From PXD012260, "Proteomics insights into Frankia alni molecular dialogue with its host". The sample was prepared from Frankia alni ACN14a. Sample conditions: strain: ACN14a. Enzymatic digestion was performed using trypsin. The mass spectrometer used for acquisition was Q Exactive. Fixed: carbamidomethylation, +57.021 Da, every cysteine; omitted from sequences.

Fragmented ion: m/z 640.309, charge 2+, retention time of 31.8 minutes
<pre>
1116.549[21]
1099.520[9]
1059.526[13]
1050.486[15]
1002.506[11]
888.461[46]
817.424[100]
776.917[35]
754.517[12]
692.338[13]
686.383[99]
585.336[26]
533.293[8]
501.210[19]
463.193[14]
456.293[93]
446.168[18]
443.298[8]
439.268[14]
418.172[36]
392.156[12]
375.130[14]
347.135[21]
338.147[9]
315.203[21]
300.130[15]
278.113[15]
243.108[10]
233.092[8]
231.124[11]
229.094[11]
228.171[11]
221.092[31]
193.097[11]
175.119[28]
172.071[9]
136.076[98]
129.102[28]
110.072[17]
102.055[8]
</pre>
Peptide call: YGGNAMTEPALR
Conf.: 99%
Modifications: none | Molecular formula: C54H86N16O18S | Taxon: Frankia alni | Observed mass: 1278.603 Da | Order not shown by the fragments: P9-L11
Interpreted peaks: 175.119 = y1; 456.293 = y4; 585.336 = y5; 686.383 = y6; 817.424 = y7; 888.461 = y8; 1002.506 = y9; 1059.526 = y10; 1116.549 = y11; 221.092 = b2; 278.113 = b3; 392.156 = b4; 463.193 = b5; 439.268 = y4-NH3; 1099.520 = y11-NH3; 375.130 = b4-NH3; 446.168 = b5-NH3; 193.097 = a2; 172.071 = int(GN); 229.094 = int(GGN); 243.108 = int(GNA); 300.130 = int(GGNA); 102.055 = E immonium; 136.076 = Y immonium